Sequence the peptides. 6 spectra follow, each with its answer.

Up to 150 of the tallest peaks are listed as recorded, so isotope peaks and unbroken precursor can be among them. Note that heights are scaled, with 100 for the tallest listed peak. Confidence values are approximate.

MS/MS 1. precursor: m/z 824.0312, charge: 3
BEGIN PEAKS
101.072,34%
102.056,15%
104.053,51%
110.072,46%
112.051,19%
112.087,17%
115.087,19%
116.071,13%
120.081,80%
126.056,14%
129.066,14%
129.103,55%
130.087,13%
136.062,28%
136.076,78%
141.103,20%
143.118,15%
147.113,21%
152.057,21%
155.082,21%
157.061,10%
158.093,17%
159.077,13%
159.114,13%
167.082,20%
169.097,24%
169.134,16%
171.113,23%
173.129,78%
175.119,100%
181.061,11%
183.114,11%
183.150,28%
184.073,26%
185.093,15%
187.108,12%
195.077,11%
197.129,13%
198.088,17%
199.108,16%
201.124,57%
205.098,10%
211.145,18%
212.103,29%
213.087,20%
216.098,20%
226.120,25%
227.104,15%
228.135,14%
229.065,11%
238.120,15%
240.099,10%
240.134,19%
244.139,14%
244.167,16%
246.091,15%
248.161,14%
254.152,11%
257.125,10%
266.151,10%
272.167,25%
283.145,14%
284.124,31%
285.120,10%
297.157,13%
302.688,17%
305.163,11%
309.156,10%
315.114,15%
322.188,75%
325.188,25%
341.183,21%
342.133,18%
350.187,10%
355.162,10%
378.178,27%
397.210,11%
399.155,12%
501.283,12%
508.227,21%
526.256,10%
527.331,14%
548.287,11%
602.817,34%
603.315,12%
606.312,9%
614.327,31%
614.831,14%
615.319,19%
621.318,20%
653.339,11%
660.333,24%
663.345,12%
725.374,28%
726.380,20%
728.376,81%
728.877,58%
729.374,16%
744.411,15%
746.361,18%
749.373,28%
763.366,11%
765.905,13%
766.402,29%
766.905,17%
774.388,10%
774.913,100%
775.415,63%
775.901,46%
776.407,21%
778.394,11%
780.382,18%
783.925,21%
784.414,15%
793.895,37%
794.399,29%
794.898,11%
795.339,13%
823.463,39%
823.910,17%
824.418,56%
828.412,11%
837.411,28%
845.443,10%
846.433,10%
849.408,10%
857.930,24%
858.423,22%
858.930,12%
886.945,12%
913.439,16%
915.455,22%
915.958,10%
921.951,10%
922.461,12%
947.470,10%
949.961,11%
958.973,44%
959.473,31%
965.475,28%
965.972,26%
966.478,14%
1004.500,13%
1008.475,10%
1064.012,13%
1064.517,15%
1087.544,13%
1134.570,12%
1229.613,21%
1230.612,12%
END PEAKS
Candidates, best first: {"MNS(ph)QSQQMPMPERTPVPEFR": "95%"}
Intensity explained: 29%; Residues the ladder does not order: M1-N2, S3-Q4, P9-M10, P11-E12, P15-V16
Peak annotations: y1 175.119; y12++ 728.376; F immonium 120.081; y2 322.188; y12++ 13C 728.877; M immonium 104.053; y13++ 793.895; Q immonium 101.072; y10++ 614.327; y13++ 13C 794.399; y16++ 965.475; y16++ 13C 965.972; y3++ 226.120; y14++ 857.930; R-NH3 immonium 112.087; y1-NH3 158.093; y15-NH3++ 913.439; y12++ 13C2 729.374; b2 246.091; y6 744.411; E immonium 102.056; y18-H3PO4++ 13C 1064.517; b3-H3PO4 315.114; y16++ 13C2 966.478; y10++ 13C 614.831; y18-H3PO4++ 1064.012; y8++ 501.283; y15++ 13C 922.461; y13++ 13C2 794.898; y7-NH3 828.412; y2-NH3 305.163; b2-NH3 229.065; y4 548.287; y15++ 921.951; y14-NH3++ 849.408; y7 845.443

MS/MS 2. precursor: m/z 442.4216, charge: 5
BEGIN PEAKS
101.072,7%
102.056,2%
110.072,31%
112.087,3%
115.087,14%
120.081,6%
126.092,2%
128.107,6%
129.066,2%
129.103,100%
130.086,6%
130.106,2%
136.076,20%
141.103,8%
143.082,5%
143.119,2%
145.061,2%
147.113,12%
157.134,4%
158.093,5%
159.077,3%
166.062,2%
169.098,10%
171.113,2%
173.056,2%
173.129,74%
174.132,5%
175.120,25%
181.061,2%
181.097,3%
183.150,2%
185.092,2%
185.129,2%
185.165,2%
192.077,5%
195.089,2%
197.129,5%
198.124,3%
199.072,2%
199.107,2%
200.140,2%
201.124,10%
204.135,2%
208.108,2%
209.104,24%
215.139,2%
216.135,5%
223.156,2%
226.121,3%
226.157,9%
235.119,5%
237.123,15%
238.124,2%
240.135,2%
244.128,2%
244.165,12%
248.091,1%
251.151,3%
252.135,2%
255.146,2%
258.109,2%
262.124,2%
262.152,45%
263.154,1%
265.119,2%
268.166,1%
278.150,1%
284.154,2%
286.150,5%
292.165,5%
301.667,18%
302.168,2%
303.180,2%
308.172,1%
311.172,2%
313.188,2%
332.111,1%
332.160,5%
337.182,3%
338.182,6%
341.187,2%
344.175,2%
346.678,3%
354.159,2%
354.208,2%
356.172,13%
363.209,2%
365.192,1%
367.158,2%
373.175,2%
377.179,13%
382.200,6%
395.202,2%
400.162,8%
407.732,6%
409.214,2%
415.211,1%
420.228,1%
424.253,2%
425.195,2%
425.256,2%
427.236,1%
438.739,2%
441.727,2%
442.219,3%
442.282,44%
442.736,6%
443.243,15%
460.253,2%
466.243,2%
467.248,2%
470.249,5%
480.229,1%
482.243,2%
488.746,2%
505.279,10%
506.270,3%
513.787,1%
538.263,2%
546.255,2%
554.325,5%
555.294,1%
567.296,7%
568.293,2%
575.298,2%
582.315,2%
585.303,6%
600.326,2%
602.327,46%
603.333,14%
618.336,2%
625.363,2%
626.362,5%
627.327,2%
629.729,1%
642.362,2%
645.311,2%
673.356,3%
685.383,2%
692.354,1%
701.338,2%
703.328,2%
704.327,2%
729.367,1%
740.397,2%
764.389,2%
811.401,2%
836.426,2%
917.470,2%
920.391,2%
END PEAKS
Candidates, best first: {"SLDGSKPAYKEDDTVPKDSR": "90%"}
Intensity explained: 35%; Residues the ladder does not order: S1-L2, D3-G4, S5-D12, D13-V15
Peak annotations: a2 173.129; y5 602.327; y2 262.152; y1 175.120; Y immonium 136.076; y5++ 301.667; y5 13C 603.333; y3 377.179; y4 505.279; b2 201.124; y4+++ 169.098; y5-NH3 585.303; a2 13C 174.132; y1-NH3 158.093; PAY internal 332.160; R-NH3 immonium 112.087; E immonium 102.056; b4 373.175; y5++ 13C 302.168; PAYKED internal 704.327; y8 917.470; SKP internal 313.188; y2 13C 263.154; DDT internal 332.111

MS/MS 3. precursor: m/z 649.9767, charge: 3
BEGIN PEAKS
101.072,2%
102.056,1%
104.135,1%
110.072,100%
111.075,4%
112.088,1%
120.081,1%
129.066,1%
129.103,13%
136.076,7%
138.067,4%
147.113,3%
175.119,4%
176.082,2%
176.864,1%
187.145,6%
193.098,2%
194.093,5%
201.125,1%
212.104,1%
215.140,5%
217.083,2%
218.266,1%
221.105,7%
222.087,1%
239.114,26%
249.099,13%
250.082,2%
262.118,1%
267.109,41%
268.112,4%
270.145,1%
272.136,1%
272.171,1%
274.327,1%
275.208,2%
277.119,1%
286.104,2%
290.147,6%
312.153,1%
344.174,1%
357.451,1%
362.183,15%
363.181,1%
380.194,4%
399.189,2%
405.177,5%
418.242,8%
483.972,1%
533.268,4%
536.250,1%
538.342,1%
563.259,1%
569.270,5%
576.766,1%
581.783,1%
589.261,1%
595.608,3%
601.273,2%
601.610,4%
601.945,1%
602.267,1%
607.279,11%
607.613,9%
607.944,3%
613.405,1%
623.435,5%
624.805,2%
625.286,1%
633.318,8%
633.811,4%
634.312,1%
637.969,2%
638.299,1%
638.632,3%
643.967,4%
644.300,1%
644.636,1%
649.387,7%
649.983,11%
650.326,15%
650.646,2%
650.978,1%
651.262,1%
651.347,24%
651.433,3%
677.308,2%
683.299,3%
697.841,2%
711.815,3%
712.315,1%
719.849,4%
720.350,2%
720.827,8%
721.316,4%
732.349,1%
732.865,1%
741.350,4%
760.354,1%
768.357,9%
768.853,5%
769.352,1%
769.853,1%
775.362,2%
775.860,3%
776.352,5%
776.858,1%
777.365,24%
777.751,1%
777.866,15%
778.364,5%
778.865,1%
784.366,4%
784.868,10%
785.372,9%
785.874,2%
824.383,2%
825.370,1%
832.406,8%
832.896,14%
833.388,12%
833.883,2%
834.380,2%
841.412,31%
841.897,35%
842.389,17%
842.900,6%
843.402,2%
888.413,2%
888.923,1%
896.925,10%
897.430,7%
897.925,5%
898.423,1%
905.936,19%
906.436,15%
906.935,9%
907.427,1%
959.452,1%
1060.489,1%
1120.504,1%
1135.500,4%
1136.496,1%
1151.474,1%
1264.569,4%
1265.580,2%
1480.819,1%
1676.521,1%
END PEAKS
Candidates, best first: {"HELSSELGYNREDRDK": "98%"}
Intensity explained: 53%; Residues the ladder does not order: G8-E12, R14-D15
Peak annotations: H immonium 110.072; b2 267.109; y14++ 841.412; a2 239.114; y15++ 905.936; y15++ 13C 906.436; b3-H2O 362.183; y14-NH3++ 832.896; b2-H2O 249.099; y1-H2O 129.103; y13++ 784.868; y15-H2O++ 896.925; y13++ 13C 785.372; y15++ 13C2 906.935; y10++ 633.318; y14-H2O++ 832.406; y3 418.242; y15-H2O++ 13C 897.430; Y immonium 136.076; y13-NH3++ 776.352; y15-H2O++ 13C2 897.925; prec-H2O+++ 643.967; y4 533.268; b3 380.194; H immonium 13C 111.075; y9-NH3 1135.500; y12++ 741.350; b2 13C 268.112; b6 683.299; y13-H2O++ 775.860; y1 147.113; y10-NH3++ 624.805; SE internal 217.083; y13++ 13C2 785.874; y11++ 697.841; y15-H2O++ 13C3 898.423; y13-NH3++ 13C 776.858; b5-H2O 536.250; y9-NH3 13C 1136.496; y9++ 576.766; LS internal 201.125; prec-H2O+++ 13C 644.300; prec-H2O+++ 13C2 644.636; YNRE internal 563.259; y12-H2O++ 732.349; E immonium 102.056; DR internal 272.136; R-NH3 immonium 112.088

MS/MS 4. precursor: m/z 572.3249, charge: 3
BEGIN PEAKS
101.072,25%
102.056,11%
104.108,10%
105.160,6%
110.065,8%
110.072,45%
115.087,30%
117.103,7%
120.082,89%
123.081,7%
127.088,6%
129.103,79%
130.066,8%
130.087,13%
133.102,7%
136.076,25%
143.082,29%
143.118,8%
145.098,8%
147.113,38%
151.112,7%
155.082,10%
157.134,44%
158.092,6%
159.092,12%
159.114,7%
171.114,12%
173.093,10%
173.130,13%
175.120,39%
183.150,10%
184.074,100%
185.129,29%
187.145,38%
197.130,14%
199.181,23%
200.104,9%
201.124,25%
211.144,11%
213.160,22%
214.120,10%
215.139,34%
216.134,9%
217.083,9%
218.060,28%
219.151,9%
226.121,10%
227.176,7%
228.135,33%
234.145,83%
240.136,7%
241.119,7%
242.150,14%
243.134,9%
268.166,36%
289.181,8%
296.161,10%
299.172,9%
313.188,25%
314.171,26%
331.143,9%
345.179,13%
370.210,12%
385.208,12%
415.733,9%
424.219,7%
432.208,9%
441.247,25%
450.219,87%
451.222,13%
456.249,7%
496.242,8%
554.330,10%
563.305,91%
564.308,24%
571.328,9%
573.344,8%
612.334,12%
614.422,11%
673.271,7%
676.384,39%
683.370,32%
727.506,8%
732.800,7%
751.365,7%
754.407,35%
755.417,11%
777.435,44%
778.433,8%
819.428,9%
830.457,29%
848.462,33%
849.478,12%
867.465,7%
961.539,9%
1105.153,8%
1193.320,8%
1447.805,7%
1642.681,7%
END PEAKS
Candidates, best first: {"AAVQALEALATLLSESK": "99%"}
Intensity explained: 49%; Residues the ladder does not order: S14-E15
Peak annotations: y5 563.305; y4 450.219; y2 234.145; y1-H2O 129.103; y7 777.435; y6 676.384; y1 147.113; b8 754.407; y8 848.462; b7 683.370; a2 115.087; y8-H2O 830.457; b2 143.082; ALE internal 314.171; QAL internal 313.188; Q immonium 101.072; b5 441.247; y5 13C 564.308; b3 242.150; y1-NH3 130.087; y3-H2O 345.179; y4 13C 451.222; b9-H2O 849.478; b4 370.210; ALEA internal 385.208; E immonium 102.056; b8 13C 755.417; y3-H2O++ 173.093; b6 554.330; ALE-H2O internal 296.161; y8-H2O++ 415.733; AVQ internal 299.172; y2-H2O 216.134; y4-H2O 432.208; y9 961.539; y7 13C 778.433; b5-NH3 424.219

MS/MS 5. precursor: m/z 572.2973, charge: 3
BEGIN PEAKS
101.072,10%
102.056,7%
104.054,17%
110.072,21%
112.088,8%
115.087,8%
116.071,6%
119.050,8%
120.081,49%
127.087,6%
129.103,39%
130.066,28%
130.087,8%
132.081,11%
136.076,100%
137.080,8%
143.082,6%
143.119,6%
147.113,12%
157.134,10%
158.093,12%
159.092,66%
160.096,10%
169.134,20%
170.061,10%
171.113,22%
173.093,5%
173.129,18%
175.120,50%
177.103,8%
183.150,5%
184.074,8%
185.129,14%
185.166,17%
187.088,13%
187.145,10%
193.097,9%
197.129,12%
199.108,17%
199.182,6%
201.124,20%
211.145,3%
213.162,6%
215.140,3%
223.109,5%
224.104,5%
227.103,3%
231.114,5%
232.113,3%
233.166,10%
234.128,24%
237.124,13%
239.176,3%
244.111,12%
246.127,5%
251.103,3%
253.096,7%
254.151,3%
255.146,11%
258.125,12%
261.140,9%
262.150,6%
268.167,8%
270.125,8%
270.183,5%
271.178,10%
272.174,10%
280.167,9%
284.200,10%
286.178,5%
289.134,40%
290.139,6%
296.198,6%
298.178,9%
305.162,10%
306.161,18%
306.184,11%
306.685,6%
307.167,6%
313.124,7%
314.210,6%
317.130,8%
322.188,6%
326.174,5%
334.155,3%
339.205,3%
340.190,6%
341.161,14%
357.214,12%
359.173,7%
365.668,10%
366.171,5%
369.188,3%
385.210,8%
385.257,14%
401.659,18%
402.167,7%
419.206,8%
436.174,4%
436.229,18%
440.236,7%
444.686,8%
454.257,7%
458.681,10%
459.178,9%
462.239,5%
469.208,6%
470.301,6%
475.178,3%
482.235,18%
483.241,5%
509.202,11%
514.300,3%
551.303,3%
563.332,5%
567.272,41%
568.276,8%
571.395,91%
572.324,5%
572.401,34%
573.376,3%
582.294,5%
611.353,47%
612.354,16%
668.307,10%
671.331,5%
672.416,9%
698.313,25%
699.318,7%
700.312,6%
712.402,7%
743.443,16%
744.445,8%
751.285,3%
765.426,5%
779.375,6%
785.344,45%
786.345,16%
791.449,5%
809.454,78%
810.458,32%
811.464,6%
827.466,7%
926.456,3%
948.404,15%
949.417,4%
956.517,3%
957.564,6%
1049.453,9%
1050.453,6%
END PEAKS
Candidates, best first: {"LKDLPVTYSMMNFR": "90%"}
Intensity explained: 27%; Residues the ladder does not order: L1-D3, P5-V6
Peak annotations: Y immonium 136.076; y1 175.120; F immonium 120.081; y6 785.344; y4 567.272; y5 698.313; y3 436.229; M immonium 104.054; y6 13C 786.345; y7 948.404; b3 357.214; y1-NH3 158.093; y2-NH3 305.162; PVT internal 298.178; PVT-H2O internal 280.167; y8 1049.453; Y immonium 13C 137.080; R-NH3 immonium 112.088; y3-NH3 419.206; y4 13C 568.276; y5 13C 699.318; b3-NH3 340.190; b4 470.301; y8 13C 1050.453; y2 322.188; DLP internal 326.174; y11-NH3++ 671.331; b3-H2O 339.205

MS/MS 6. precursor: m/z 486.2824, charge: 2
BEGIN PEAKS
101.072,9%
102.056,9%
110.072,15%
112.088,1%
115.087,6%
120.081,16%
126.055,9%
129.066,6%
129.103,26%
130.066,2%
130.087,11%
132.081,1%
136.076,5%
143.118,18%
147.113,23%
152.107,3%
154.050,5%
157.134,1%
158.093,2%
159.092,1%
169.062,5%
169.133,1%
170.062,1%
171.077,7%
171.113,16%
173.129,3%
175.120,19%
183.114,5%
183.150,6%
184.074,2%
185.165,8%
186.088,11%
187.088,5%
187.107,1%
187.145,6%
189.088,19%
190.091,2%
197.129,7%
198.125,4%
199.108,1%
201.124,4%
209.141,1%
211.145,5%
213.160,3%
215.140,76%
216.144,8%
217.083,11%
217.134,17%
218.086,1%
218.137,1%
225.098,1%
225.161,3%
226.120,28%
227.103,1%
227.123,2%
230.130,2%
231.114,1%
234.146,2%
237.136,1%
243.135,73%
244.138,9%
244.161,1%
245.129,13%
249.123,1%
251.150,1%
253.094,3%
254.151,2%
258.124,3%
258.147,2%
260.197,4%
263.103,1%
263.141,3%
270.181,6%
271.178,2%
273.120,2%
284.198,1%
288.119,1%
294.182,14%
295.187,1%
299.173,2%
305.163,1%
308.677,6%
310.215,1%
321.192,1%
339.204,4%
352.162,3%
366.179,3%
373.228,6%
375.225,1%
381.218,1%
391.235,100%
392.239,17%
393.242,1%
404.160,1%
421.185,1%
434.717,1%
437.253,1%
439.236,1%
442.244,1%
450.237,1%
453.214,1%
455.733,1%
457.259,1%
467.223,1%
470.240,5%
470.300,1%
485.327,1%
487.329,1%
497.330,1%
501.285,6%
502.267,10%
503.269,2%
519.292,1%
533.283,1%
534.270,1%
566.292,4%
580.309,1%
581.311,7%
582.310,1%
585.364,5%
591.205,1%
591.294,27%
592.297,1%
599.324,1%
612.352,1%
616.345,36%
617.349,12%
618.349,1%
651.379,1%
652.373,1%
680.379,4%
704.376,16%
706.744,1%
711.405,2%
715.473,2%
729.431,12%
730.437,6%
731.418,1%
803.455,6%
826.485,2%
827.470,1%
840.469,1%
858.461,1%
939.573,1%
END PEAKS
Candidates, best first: {"LEIPQPFK": "99%"}
Intensity explained: 60%; Residues the ladder does not order: L1-E2
Peak annotations: y3 391.235; a2 215.140; b2 243.135; y5 616.345; PQ internal 226.120; y1-H2O 129.103; y1 147.113; y3 13C 392.239; PF-CO internal 217.134; F immonium 120.081; y2 294.182; PF internal 245.129; y6 729.431; y5 13C 617.349; y1-NH3 130.087; y4-NH3 502.267; Q immonium 101.072; b2 13C 244.138; E immonium 102.056; a2 13C 216.144; y5++ 308.677; y4-H2O 501.285; IP-CO internal 183.150; y6 13C 730.437; IP internal 211.145; PQPF internal 470.240; PQ-CO internal 198.125; IPQ internal 339.204; y4-NH3 13C 503.269; PQ internal 13C 227.123; y7-H2O 840.469; y4 519.292; PF-CO internal 13C 218.137; y3 13C2 393.242; y2 13C 295.187; y5-NH3 599.324; y5 13C2 618.349

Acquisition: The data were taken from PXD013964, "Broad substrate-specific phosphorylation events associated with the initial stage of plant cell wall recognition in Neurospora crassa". The specimen is from Neurospora crassa. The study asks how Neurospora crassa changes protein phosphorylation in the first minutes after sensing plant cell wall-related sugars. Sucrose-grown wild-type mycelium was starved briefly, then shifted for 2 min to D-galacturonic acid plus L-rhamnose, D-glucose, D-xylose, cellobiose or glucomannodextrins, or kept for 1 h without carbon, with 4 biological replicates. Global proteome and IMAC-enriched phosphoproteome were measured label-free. Protein cleavage by trypsin. Data acquired on Q Exactive.